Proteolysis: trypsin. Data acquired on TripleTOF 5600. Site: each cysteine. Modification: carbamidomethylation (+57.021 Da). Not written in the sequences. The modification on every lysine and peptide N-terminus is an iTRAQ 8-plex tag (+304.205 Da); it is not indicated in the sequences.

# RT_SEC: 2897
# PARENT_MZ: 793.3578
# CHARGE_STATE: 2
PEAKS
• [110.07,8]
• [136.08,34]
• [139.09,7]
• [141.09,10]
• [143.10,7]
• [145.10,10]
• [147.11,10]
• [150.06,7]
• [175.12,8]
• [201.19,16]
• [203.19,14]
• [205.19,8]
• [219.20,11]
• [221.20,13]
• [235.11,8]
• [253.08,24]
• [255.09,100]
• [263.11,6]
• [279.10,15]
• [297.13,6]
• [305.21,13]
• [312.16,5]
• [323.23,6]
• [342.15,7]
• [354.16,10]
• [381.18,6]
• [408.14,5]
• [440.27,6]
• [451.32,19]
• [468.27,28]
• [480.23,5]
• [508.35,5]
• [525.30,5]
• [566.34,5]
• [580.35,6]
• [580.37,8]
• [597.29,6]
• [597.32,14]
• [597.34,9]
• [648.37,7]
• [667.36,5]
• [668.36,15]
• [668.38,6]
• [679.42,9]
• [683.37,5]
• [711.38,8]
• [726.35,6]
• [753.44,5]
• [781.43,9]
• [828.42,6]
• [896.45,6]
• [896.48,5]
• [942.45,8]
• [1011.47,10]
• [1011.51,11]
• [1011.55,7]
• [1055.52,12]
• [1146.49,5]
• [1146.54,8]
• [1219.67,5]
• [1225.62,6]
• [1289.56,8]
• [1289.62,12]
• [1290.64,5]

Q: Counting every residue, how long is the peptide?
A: Residue count: 10.

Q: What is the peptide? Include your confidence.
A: YEALDDYDFM, 99%

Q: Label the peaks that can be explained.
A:
ion	m/z
imm Y	136.08
y1	150.06
y2	297.13
intact tag	305.21
a1	440.27
b1	468.27
b2	597.32
b3	668.36
b4	781.43
b5	896.48
b6	1011.51
b8	1289.56

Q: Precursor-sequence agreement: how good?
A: That is an error of +3.1 ppm, since the calculated m/z is 793.3553.

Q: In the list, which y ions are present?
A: y1 and y2.

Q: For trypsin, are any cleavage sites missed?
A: The peptide contains none.

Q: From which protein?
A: Eukaryotic translation initiation factor 3 subunit J (Ahy_B05g074405, A0A444YYT7), residues 218 to 227; the same sequence is also encoded elsewhere (other genes: 3).